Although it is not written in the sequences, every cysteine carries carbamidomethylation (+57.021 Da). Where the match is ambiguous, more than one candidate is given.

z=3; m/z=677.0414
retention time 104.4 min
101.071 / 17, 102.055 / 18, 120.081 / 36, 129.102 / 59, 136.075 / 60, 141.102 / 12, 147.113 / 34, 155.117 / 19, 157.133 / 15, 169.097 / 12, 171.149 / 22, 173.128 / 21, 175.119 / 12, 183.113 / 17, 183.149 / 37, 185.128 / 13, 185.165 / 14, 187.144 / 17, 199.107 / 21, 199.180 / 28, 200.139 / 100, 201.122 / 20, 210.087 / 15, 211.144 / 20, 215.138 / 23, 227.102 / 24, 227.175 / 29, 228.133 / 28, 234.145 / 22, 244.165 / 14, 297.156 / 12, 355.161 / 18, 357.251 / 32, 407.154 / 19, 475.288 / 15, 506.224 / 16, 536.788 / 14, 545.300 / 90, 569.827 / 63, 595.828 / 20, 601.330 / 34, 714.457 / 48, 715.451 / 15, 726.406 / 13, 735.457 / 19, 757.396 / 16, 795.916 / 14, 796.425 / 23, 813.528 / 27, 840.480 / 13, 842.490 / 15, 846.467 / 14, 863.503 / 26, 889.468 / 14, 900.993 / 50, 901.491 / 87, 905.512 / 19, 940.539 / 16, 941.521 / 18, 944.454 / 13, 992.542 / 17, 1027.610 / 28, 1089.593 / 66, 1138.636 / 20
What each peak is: 147.11 y1 +K, 234.15 y2 +S, 475.29 y5 +AAV, 863.50 y8 +QFL, 992.54 y9 +E, 1089.59 y10 +P, 545.30 y10^2, 595.83 y11^2 +T, 726.41 b7, 940.54 b9 +LT, 129.10 y1-H2O, 846.47 y8-NH3, 536.79 y10-NH3^2, 155.12 b3-H2O^2, 171.15 a2, 355.16 int(PEQ), 101.07 immonium Q, 102.06 immonium E, 120.08 immonium F
ID: VVKDLNGLTPEQFLAAVSK (0.90)
Chemical formula: C92H153N23O28
Error: -11.4 ppm
Share of listed intensity explained: 31%
Order not fixed by the main ion series: V1-G7, Q12-L14, A15-V17

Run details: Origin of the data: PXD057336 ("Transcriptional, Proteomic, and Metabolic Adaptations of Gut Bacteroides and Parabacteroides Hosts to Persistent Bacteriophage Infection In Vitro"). Digestion protease: trypsin. Data were collected with HCD fragmentation on Orbitrap Exploris 480.